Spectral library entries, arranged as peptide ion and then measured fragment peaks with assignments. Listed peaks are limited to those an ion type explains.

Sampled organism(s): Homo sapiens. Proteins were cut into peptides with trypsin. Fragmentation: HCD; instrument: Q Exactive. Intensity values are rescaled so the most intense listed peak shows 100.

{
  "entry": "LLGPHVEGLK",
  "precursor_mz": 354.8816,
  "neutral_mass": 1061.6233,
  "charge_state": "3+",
  "peak_mz": [129.101,130.085,199.179,317.215,341.695,390.221,418.731,475.276,545.327,682.389],
  "h": [19.6,19.3,84.0,17.2,62.6,100.0,98.2,34.1,32.6,25.3],
  "assignment": ["y1-18","y1-17","a2","y3","y6^2","y7^2","y8^2","y9^2","y5","y6"]
}
Estimated probability: 0.99